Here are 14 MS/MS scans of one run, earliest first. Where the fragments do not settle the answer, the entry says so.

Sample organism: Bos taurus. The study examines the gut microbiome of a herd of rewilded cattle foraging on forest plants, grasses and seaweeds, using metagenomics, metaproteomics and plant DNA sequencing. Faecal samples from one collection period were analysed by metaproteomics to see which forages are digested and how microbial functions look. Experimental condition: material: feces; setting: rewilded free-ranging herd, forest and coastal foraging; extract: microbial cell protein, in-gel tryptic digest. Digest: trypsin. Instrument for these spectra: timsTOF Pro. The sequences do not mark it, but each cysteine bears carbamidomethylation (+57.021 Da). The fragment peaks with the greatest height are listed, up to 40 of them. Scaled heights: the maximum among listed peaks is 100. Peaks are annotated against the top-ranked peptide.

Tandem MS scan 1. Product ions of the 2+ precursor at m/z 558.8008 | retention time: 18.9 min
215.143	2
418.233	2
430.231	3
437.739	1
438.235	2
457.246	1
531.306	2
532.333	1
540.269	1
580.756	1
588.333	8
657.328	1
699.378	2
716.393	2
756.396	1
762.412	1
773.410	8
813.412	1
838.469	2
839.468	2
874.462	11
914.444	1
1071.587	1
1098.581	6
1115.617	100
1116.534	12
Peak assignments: none made
First choice: no peptide assigned

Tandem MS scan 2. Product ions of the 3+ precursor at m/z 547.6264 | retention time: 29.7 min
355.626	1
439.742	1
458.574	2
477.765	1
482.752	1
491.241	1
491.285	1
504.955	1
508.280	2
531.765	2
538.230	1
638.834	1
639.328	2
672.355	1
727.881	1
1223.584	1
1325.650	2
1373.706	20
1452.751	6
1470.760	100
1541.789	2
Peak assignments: {"y4": 508.280, "y9²⁺": 531.765, "y11²⁺": 638.834, "y12": 1373.706, "y12³⁺": 458.574, "y13": 1470.760, "y14": 1541.789, "y4-NH3": 491.241, "y13-H2O": 1452.751}
First choice: VAPPTLPGRDEPYTK
How sure: strong
Runners-up: -
Modified residues: none
Theoretical neutral mass: 1639.8570 Da
Precursor error: +0.2 ppm
Organism: Bos taurus

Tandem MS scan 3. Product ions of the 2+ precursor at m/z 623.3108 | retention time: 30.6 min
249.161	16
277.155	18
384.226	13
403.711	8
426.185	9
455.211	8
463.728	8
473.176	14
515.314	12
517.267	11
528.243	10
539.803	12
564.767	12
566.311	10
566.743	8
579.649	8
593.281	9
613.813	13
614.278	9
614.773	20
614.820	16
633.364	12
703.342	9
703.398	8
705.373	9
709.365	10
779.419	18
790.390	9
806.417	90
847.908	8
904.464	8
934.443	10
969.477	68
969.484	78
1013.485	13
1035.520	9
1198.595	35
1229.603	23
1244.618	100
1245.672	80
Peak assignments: none made
First choice: not identified

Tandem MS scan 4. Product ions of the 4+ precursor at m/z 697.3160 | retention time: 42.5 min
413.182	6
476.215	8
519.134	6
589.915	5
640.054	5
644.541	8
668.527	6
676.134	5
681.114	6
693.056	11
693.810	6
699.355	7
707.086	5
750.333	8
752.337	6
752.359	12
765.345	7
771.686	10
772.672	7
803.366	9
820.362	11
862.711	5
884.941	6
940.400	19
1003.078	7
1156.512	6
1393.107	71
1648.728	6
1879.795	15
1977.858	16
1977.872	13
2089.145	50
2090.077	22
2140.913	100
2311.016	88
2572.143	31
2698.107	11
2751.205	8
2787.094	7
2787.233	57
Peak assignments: {"y16": 1977.858, "y17": 2140.913, "y19": 2311.016, "y21": 2572.143, "b4": 476.215, "p-NH3⁴⁺": 693.056}
First choice: VDNFGIYVDNYHCDVNDKVSCPR
How sure: weak
Runners-up: -

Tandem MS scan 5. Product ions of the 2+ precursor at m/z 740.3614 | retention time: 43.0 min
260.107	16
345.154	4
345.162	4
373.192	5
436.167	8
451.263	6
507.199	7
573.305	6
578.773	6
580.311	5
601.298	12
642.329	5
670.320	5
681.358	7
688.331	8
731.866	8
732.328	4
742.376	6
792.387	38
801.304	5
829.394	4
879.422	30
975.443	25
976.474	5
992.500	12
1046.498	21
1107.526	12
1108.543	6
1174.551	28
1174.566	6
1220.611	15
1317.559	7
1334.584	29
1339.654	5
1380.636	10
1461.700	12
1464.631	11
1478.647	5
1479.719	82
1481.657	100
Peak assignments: {"y7": 792.387, "y8": 879.422, "y9": 992.500, "y10": 1107.526, "y11": 1220.611, "y12": 1380.636, "b2": 260.107, "b3": 373.192, "b5": 601.298, "b6": 688.331, "b6-H2O": 670.320, "a5": 573.305, "p": 1479.719}
First choice: VCLDLSPGYDNVK
How sure: very strong
Runners-up: -
Modified residues: only the fixed ones
Theoretical neutral mass: 1478.7075 Da
Precursor error: +0.5 ppm
Organism: Bos taurus

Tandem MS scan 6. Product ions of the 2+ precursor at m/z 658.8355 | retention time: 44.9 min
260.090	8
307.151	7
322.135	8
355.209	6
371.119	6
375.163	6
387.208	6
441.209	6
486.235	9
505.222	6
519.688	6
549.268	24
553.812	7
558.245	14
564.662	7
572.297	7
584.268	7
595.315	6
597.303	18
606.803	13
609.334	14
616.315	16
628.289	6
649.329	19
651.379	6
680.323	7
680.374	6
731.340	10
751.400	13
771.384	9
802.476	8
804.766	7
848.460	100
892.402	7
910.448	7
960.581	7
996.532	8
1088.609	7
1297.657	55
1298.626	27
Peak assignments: none made
First choice: unknown

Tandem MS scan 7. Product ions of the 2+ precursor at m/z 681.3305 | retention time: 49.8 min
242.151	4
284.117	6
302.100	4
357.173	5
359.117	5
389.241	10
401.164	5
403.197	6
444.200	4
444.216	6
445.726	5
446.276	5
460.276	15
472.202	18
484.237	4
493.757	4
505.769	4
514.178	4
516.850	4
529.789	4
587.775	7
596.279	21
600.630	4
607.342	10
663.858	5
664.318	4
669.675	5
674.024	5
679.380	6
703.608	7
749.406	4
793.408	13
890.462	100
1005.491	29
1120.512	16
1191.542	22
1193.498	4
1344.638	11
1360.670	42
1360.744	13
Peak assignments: {"y8": 890.462, "y8²⁺": 445.726, "y9": 1005.491, "y10": 1120.512, "b2": 242.151, "b3": 357.173, "b4": 472.202, "int(QDD)": 359.117}
First choice: LQDDVTEAVDTR
How sure: very weak
Runners-up: -

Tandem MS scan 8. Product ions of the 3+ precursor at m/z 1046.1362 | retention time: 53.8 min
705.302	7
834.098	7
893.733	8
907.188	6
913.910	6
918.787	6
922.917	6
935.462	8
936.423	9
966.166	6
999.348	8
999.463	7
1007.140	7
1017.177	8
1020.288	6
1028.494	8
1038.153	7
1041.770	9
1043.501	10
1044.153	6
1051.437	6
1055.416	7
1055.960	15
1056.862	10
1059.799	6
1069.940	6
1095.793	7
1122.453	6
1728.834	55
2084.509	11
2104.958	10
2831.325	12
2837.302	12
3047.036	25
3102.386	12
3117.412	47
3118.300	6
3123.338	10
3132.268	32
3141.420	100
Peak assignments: none made
First choice: unassigned

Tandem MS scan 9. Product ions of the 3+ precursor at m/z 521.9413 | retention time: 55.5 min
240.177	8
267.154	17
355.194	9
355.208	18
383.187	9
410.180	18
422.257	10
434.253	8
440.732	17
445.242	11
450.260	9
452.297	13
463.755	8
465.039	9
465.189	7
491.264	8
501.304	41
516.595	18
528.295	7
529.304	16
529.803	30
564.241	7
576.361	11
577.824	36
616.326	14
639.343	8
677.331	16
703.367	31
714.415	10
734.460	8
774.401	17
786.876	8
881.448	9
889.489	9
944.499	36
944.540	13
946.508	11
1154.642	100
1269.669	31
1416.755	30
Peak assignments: none made
First choice: none found

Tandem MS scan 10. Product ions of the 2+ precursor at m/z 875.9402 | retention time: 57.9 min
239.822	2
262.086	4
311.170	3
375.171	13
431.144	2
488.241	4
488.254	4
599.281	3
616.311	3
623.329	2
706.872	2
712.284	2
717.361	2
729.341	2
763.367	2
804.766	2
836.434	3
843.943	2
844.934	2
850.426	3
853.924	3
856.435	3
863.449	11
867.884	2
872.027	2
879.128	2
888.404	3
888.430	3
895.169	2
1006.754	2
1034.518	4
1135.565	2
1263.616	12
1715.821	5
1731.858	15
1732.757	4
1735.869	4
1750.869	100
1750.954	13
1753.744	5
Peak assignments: none made
First choice: unassigned

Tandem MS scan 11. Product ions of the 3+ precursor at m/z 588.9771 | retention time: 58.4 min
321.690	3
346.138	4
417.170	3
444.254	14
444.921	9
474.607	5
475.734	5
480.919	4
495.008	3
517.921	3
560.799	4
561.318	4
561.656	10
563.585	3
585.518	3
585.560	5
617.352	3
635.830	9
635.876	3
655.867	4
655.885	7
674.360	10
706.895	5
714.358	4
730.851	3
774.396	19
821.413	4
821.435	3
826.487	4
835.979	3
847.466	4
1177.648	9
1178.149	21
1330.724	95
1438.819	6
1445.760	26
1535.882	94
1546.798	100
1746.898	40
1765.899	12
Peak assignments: none made
First choice: unidentified

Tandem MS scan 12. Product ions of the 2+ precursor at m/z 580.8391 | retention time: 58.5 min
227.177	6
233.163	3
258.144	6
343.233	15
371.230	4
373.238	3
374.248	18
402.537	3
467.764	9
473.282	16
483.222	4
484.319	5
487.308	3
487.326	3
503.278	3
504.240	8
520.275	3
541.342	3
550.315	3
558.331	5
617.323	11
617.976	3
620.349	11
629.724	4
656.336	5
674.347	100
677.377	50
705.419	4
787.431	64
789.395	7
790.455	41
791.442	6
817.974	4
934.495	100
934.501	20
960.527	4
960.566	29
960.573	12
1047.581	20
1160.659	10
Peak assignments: {"y4": 487.326, "y7": 787.431, "y8": 934.501, "y9": 1047.581, "b2": 227.177, "b3": 374.248, "b4": 503.278, "b5": 617.323, "b6": 674.347, "y3-NH3": 371.230, "b6-H2O": 656.336}
First choice: LLFENGVQLK
How sure: very weak
Runners-up: LFLENGVQLK (very weak)

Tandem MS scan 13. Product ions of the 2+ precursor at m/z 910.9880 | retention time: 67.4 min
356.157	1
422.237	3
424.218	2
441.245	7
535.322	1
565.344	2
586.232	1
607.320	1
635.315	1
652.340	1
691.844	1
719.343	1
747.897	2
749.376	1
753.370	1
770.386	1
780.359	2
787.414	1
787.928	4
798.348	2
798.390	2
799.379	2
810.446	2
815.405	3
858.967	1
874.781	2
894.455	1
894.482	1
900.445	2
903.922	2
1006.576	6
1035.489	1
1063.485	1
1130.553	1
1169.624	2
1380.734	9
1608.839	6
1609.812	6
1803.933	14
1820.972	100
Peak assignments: none made
First choice: no peptide assigned

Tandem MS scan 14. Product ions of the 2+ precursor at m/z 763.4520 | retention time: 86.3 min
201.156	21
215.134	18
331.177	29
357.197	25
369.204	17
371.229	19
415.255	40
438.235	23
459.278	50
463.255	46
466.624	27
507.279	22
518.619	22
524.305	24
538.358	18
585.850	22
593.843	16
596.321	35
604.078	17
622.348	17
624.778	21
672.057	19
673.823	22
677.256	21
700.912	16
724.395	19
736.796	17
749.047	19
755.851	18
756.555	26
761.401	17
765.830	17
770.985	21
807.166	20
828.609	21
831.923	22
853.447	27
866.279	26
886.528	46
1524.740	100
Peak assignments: none made
First choice: unidentified